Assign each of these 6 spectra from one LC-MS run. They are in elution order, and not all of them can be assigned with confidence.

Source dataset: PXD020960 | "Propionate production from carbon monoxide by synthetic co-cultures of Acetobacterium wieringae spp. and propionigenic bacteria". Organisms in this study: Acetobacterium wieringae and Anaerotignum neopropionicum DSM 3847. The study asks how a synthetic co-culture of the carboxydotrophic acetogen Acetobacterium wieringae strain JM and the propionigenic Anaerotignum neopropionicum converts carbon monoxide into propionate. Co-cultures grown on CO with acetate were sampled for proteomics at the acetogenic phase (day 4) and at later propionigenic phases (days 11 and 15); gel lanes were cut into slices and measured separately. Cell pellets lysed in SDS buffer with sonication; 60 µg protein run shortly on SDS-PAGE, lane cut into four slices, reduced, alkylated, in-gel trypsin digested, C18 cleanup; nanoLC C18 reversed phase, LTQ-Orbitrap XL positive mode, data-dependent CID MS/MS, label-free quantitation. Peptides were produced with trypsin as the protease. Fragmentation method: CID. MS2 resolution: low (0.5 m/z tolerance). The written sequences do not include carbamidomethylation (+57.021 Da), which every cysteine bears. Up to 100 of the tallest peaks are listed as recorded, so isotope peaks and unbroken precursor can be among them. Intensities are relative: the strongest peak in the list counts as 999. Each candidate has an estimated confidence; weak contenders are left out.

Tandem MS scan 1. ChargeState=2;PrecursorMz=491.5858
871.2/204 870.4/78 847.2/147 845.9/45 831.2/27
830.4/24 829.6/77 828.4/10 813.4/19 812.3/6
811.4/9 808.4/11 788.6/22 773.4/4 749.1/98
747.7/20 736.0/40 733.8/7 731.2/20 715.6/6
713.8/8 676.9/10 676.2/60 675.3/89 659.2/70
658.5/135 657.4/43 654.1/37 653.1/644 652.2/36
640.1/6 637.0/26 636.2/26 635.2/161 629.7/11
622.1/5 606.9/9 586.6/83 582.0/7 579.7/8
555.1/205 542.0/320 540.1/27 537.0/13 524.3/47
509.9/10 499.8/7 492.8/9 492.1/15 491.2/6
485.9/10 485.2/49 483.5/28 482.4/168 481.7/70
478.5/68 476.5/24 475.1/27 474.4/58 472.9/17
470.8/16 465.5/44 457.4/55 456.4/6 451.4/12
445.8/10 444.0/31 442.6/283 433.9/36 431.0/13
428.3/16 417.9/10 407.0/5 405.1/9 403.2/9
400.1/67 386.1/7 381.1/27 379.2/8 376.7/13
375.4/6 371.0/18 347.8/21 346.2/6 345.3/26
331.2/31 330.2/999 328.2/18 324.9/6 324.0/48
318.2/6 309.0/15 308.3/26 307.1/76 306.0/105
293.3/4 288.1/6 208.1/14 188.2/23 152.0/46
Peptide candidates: no reliable match

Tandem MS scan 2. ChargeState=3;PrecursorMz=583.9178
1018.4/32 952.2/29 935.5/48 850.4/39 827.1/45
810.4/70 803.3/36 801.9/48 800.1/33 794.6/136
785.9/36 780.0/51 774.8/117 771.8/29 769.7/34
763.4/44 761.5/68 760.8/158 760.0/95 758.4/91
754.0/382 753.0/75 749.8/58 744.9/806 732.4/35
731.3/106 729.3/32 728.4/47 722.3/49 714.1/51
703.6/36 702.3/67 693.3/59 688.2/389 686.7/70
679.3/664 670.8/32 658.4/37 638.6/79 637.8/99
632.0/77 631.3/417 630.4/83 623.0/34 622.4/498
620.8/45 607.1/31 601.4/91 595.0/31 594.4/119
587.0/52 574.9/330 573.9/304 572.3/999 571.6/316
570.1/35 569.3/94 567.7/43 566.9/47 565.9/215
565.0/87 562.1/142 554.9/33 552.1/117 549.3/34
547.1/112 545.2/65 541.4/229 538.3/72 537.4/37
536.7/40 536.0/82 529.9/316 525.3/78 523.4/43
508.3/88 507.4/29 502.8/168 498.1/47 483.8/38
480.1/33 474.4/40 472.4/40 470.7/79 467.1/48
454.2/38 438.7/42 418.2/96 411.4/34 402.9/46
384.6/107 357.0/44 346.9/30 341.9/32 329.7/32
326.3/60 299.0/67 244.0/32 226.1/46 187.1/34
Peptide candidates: none found

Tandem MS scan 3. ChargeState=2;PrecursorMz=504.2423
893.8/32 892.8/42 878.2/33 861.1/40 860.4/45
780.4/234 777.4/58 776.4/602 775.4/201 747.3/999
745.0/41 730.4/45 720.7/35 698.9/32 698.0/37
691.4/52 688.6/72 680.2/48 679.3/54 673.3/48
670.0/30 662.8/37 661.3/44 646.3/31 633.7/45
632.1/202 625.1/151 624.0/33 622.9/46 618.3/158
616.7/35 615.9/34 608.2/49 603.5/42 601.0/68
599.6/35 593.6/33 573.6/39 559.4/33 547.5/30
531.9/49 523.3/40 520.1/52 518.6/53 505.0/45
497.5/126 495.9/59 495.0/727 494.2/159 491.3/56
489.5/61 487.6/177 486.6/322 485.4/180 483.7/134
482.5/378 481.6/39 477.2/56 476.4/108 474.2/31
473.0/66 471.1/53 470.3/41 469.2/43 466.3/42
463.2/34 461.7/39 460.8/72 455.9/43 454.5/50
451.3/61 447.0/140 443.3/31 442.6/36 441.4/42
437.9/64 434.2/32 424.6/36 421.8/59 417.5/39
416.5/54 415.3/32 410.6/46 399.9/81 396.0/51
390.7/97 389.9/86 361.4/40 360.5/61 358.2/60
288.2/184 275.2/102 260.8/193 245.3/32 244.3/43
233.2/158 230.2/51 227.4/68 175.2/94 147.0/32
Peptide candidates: no confident match

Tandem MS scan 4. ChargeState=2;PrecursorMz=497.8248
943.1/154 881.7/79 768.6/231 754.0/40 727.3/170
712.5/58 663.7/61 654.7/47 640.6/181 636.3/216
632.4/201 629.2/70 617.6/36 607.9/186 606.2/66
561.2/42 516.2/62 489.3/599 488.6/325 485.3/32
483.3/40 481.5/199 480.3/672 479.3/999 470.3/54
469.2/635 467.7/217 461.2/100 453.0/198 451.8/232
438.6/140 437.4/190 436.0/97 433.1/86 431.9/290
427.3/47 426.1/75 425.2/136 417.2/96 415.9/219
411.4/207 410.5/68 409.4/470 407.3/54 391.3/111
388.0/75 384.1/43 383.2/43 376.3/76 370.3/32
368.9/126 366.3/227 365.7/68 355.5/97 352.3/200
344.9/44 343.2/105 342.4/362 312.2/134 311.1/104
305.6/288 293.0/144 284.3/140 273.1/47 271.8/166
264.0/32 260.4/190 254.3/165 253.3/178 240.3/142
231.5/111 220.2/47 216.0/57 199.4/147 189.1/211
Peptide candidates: unassigned

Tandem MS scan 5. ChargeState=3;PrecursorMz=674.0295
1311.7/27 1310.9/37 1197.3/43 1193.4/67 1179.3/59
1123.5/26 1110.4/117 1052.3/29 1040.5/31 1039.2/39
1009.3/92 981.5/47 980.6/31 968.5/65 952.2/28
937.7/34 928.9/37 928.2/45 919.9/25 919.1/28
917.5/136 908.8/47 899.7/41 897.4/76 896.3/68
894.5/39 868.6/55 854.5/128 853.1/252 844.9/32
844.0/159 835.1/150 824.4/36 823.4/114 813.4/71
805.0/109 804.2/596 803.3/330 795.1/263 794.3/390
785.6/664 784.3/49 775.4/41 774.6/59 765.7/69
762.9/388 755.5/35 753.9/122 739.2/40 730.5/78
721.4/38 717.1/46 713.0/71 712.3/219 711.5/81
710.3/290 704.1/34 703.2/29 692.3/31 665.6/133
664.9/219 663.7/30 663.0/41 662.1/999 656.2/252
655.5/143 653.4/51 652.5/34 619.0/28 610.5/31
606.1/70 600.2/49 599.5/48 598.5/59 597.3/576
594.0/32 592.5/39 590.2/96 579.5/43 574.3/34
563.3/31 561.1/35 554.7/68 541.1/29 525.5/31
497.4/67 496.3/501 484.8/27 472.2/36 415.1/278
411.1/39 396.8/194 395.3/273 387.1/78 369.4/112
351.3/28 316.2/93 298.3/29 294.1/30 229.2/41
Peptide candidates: {"ADEVGAQIIAASALLTTTM(+15.99)K": "almost certain, 99%"}
Protein: Dimethylamine corrinoid protein 3 (FXB42_14340, A0A5D0WJM9); Organism: Acetobacterium wieringae
Assigned peaks:
294.1: y2
316.2: b3
395.3: y3
415.1: b4
472.2: b5
496.3: y4
497.4: y4 M+1
590.2: b13-H2O^2
597.3: y5
619.0: y12^2
656.2: b14^2
710.3: y6
712.3: b15^2
753.9: b16-H2O^2
762.9: b16^2
784.3: b8
803.3: y16^2
804.2: b17-H2O^2
823.4: y7
824.4: y7 M+1
844.0: y17-H2O^2
853.1: y17^2
894.5: y8
897.4: b9
917.5: y18^2
968.5: b10
981.5: y9
1123.5: y11

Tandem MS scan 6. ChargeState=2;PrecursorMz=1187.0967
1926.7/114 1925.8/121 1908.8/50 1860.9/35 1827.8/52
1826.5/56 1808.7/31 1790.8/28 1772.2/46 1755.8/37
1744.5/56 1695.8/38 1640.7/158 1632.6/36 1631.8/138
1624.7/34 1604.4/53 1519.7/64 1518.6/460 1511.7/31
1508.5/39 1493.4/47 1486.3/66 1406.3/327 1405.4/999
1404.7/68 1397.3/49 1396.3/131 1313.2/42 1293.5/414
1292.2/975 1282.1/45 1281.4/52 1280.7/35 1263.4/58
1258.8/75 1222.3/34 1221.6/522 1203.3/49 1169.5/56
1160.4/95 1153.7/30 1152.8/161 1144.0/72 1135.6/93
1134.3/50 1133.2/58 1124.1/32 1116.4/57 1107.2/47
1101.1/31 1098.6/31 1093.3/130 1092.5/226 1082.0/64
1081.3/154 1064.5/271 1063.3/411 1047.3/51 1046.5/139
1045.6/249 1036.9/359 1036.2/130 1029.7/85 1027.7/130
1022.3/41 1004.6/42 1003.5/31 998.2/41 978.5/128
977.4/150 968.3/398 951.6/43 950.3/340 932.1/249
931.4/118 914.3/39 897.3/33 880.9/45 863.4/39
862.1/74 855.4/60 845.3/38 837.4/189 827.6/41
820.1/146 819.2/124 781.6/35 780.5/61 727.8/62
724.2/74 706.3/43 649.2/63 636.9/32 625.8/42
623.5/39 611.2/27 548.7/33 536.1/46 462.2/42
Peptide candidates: {"STLPDDLLIIAEDDEGEVMAVK": "almost certain, 99%"}
Protein: Aminodeoxychorismate/anthranilate synthase component II (FXB42_02540, A0A5D0WWY9); Organism: Acetobacterium wieringae
Assigned peaks:
724.2: b7-H2O
837.4: b8-H2O
845.3: y8-NH3
855.4: b8
950.3: b9-H2O
968.3: b9
977.4: y9
1027.7: y19-H2O^2
1036.9: y19^2
1081.3: b10
1092.5: y10
1093.3: y10 M+1
1203.3: y11-H2O
1221.6: y11
1292.2: y12
1405.4: y13
1406.3: y13 M+1
1511.7: b14
1518.6: y14
1519.7: y14 M+1
1631.8: y15
1632.6: y15 M+1
1640.7: b15
1808.7: b17-H2O
1925.8: b18
1926.7: b18 M+1